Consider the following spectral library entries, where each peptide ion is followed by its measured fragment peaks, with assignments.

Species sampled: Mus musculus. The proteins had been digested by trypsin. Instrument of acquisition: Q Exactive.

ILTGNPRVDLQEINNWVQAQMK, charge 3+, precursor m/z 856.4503
> 199.180;6 a2
> 215.139;2 internal-LT
> 227.175;3 b2
> 278.153;3 y2
> 389.186;5 y3-NH3
> 406.212;3 y3
> 415.171;2 internal-NNW
> 477.253;12 y4
> 588.284;11 y5-NH3
> 605.308;12 y5
> 612.326;2
> 686.404;5
> 704.376;25 y6
> 740.375;10
> 756.436;10
> 776.340;4
> 853.455;9
> 890.460;22 y7
> 949.514;6 b9-NH3
> 966.536;24 b9
> 971.562;7
> 981.517;6
> 1004.492;19 y8
> 1009.523;9
> 1079.614;15 b10
> 1082.566;11
> 1110.558;54
> 1118.542;43 y9
> 1127.658;13
> 1163.079;10
> 1171.093;39 y20++
> 1199.170;13
> 1208.690;12
> 1211.584;7
> 1223.641;26
> 1230.658;8
> 1308.715;17
> 1336.719;100 b12
> 1360.662;9 y11
> 1677.873;13 b15
Posterior probability: 99%

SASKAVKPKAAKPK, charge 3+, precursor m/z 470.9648
> 129.102;36 y1-H2O
> 131.081;13 a2
> 141.102;6
> 159.076;5 b2
> 169.097;4
> 216.135;6 internal-SK
> 226.155;17 y2-H2O
> 244.166;16 y2
> 370.244;15 y7++
> 377.751;7
> 386.754;37
> 411.772;15
> 422.765;18
> 427.231;5 b5-H2O
> 434.295;6 y8++
> 445.239;12 b5
> 465.294;5 p-NH3+++
> 473.619;5
> 488.724;4
> 496.324;38 internal-PKAAK
> 514.333;34 y5
> 519.345;34 y10++
> 547.357;10
> 550.612;4
> 583.381;11
> 584.355;4 b12++
> 624.416;13
> 626.396;11
> 626.904;51 y12++
> 642.429;17 y6
> 721.480;10
> 723.483;12
> 739.480;76 y7
> 754.483;8
> 772.502;100
> 775.064;10
> 794.512;13
> 867.565;15 y8
> 1078.138;14
> 1278.825;16
Posterior probability: 99%